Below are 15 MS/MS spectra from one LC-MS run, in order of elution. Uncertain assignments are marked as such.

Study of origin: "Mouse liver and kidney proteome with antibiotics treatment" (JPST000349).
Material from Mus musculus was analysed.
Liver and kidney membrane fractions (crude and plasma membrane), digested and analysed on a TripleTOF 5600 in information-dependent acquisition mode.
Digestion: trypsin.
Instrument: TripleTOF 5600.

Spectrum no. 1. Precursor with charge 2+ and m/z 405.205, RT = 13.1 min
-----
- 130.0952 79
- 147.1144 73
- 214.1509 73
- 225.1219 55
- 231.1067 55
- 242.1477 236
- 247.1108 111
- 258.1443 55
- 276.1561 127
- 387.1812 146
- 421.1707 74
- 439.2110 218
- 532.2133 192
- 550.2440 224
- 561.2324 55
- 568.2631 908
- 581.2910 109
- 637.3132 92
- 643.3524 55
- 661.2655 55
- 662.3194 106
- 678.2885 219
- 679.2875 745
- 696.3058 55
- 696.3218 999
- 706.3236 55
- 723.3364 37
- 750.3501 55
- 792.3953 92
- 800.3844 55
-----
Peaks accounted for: -
Leading candidate: unidentified

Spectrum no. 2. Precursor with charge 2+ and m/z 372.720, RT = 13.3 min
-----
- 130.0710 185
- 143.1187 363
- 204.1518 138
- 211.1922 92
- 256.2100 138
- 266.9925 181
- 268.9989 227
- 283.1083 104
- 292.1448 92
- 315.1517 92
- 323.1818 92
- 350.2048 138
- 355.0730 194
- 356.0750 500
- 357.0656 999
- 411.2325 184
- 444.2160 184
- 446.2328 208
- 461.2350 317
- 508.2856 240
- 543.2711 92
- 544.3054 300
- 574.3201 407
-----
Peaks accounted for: -
Leading candidate: unidentified

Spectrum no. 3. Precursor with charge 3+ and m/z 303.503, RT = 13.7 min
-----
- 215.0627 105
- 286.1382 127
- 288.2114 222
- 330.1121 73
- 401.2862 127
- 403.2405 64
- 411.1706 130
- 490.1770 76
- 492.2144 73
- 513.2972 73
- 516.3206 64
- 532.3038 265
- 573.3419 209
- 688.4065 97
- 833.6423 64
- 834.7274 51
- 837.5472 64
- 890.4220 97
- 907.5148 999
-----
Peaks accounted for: -
Leading candidate: no reliable match

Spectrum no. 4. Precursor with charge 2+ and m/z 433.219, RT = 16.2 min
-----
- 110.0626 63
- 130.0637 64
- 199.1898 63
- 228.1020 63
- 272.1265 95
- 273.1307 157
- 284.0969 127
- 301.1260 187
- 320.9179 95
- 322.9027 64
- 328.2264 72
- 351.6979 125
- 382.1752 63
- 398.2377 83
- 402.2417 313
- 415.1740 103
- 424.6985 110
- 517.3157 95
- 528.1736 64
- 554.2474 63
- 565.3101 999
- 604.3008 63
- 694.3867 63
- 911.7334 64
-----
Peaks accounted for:
402.2417: y(4)
565.3101: y(5) +Y
301.1260: b(2) +YH
273.1307: a(2)
424.6985: prec-NH3^2+
Leading candidate: YHYLGGR
Estimated confidence: 0.30

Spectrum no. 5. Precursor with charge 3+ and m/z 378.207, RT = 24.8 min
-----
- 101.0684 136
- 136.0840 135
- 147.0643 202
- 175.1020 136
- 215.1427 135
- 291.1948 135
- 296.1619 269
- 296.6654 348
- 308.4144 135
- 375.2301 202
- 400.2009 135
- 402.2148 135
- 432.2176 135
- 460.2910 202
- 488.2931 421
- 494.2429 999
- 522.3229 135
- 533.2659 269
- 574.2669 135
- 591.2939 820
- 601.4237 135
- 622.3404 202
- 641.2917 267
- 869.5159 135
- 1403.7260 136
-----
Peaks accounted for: -
Leading candidate: no reliable match

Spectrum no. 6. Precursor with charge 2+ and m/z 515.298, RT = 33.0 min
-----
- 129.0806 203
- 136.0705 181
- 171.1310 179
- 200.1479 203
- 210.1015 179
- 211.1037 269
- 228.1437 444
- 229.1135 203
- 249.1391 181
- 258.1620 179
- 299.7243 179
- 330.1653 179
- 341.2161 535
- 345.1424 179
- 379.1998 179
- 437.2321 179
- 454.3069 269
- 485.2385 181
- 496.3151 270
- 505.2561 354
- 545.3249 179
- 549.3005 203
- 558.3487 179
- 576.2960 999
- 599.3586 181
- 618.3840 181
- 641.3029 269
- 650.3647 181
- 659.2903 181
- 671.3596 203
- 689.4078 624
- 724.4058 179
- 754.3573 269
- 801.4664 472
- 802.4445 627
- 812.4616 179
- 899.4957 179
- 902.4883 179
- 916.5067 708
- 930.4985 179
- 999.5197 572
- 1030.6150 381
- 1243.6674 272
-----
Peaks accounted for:
505.2561: y(5)
576.2960: y(6) +A
916.5067: y(9) +NIL
341.2161: b(3) +INI
454.3069: b(4) +L
812.4616: b(8)
671.3596: y(7)-H2O
899.4957: y(9)-NH3
211.1037: b(2)-NH3
Leading candidate: INILAGETAK
Estimated confidence: 0.55

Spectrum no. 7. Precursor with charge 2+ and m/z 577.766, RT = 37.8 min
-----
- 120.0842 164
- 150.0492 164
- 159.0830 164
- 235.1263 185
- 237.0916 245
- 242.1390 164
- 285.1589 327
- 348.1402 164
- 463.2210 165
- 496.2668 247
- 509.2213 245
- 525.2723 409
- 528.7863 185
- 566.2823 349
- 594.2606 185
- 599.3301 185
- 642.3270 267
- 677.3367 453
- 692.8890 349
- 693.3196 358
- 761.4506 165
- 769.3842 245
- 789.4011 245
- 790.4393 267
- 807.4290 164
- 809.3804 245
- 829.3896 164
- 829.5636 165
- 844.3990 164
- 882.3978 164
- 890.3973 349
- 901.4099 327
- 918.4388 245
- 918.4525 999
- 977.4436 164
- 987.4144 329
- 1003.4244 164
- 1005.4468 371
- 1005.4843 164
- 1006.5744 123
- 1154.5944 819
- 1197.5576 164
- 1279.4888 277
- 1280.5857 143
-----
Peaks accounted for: -
Leading candidate: none found

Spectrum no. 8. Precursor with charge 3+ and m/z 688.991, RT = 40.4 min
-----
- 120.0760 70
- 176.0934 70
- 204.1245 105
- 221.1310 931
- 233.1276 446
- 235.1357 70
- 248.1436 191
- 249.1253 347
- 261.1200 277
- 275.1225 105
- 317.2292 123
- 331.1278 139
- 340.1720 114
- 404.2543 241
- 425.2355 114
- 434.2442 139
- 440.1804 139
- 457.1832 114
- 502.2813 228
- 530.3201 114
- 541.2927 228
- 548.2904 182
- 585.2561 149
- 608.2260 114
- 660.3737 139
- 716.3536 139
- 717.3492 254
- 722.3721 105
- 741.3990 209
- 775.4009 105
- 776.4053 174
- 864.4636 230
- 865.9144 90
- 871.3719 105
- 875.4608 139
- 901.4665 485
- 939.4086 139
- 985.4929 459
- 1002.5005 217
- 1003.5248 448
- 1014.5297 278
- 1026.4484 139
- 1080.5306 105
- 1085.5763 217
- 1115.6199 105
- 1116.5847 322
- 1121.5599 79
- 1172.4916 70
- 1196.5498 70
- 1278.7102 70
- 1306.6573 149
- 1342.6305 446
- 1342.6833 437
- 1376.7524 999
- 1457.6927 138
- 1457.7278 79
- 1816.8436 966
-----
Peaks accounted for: -
Leading candidate: no reliable match

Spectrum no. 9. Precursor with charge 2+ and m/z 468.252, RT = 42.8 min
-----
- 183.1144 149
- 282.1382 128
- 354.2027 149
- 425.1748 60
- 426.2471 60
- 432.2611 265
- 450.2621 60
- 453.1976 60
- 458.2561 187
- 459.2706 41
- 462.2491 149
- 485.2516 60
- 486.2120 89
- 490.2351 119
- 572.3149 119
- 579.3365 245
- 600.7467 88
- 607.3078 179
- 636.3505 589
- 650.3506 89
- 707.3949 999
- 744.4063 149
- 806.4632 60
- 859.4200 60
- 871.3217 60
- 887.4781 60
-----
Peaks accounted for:
432.2611: y(3) +REK
579.3365: y(4) +F
636.3505: y(5) +G
707.3949: y(6) +A
354.2027: y(6)^2+
806.4632: y(7) +V
Leading candidate: EVAGFREK
Estimated confidence: 0.80

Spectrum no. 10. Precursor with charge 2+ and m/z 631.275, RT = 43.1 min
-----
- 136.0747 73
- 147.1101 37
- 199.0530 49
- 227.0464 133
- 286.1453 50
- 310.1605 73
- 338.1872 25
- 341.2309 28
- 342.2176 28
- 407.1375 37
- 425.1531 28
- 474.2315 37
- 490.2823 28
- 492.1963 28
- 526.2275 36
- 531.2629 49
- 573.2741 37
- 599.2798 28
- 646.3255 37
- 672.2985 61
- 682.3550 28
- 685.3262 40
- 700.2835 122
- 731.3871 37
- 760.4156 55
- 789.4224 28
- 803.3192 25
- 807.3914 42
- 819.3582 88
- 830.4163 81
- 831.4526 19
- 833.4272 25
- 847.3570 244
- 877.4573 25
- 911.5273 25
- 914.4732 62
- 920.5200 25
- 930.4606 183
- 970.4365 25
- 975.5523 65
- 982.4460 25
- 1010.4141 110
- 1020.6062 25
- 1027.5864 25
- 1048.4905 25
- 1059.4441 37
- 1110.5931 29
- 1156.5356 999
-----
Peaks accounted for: -
Leading candidate: no confident match

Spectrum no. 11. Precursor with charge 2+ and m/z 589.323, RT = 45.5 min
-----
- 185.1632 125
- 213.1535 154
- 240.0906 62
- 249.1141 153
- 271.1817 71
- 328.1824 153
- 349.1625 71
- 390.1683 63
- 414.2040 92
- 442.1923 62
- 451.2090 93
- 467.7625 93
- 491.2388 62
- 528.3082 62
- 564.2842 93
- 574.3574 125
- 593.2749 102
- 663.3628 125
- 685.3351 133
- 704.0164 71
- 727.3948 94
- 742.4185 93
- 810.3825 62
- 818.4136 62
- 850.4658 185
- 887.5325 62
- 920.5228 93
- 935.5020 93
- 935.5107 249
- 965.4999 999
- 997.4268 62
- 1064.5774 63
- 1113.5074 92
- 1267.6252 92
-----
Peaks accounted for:
850.4658: y(7)
965.4999: y(8) +D
1064.5774: y(9) +V
328.1824: b(3) +LVD
185.1632: a(2)
Leading candidate: LVDYLEGIQK
Estimated confidence: 0.50

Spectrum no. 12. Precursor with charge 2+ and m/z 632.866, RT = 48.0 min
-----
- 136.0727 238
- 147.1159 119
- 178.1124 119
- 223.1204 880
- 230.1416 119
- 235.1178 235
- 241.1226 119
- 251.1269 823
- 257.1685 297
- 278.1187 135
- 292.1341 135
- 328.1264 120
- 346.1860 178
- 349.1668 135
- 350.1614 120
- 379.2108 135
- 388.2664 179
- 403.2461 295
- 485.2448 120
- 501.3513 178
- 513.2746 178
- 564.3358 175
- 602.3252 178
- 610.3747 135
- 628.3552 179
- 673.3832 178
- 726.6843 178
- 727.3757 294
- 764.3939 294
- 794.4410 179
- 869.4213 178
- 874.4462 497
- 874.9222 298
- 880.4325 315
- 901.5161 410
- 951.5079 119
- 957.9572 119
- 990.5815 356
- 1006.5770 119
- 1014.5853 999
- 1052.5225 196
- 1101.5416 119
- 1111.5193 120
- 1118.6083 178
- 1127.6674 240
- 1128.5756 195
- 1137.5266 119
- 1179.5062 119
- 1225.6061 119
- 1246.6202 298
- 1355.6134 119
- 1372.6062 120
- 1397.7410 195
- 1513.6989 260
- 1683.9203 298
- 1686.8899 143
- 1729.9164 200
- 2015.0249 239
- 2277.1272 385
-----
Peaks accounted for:
1014.5853: y(9)
1127.6674: y(10) +L
564.3358: y(10)^2+
764.3939: b(7)
1118.6083: b(10) +LLQ
403.2461: b(4)-H2O
Leading candidate: HLLGVEDLLQK
Estimated confidence: 0.75

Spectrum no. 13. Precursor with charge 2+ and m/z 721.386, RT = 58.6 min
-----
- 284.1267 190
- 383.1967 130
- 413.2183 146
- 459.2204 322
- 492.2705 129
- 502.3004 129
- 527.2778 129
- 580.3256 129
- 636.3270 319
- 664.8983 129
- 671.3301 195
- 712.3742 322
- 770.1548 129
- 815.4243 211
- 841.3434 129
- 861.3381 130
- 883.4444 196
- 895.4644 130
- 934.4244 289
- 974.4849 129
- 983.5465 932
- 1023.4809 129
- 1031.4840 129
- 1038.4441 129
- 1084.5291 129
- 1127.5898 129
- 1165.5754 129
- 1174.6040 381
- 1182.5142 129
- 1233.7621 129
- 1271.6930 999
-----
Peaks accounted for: -
Leading candidate: unknown

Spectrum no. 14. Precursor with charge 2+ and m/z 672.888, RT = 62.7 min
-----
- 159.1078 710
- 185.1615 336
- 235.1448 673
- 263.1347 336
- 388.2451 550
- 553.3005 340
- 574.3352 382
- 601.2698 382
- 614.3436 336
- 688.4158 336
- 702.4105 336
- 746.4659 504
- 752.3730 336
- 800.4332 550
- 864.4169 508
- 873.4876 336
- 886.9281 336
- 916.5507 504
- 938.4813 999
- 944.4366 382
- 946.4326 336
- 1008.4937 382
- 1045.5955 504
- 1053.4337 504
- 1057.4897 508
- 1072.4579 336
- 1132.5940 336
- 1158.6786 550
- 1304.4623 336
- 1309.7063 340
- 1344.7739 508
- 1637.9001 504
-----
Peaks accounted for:
702.4105: y(6)
916.5507: y(8) +TI
1045.5955: y(9) +E
1158.6786: y(10) +L
1344.7739: prec
Leading candidate: SVLETIQSVLQK
Estimated confidence: 0.80

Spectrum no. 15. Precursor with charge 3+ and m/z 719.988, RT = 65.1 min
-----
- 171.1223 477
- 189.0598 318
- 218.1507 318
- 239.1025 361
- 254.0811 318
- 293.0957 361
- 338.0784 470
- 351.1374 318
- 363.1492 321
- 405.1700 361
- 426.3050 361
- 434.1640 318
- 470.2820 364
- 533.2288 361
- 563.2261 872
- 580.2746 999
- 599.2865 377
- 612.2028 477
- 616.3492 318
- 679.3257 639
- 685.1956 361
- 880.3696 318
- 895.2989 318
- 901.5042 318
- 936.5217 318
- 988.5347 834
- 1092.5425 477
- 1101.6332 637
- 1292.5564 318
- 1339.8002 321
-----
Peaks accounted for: -
Leading candidate: none found